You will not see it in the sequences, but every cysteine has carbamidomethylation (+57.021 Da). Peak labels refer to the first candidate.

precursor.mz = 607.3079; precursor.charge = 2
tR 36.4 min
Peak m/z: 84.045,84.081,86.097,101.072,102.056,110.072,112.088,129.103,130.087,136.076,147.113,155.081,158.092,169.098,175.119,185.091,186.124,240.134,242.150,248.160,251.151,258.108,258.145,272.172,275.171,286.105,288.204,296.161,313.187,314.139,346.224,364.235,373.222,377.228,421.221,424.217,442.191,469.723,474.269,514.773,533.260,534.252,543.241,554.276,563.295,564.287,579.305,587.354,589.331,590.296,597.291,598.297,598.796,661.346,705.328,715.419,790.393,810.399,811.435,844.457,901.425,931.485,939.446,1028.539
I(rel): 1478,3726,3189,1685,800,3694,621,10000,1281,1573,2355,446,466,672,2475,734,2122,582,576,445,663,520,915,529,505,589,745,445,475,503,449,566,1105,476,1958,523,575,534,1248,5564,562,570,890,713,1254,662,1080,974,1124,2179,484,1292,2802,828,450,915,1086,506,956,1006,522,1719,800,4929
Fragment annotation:
- 147.11: y(1)+ +K
- 275.17: y(2)+ +Q
- 533.26: y(4)+ +EE
- 661.35: y(5)+ +K
- 790.39: y(6)+ +E
- 296.16: b(3)+ +[Glu->pyro-Glu]-EAL
- 424.22: b(4)+ +Q
- 810.40: b(7)+ +EKE
- 939.45: b(8)+ +E
- 534.25: b(9)++ +Q
- 129.10: y(1)-H2O+
- 130.09: y(1)-NH3+
- 258.15: y(2)-NH3+
- 901.43: y(7)-NH3+
- 84.05: a(1)+
- 155.08: a(2)+
- 598.30: parent-H2O++
- 598.80: parent-NH3++
- 313.19: int ALQ
- 84.08: immonium K-NH3
- 86.10: immonium L/I
- 101.07: immonium Q
- 102.06: immonium E
First choice: [Glu->pyro-Glu]-EALQEKEEQK
Estimated confidence: likely
Measured neutral mass: 1212.601 Da

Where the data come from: The sample comes from Homo sapiens. The peptides come from proteins digested with trypsin. Fragment spectra were generated by HCD and measured on Q Exactive HF.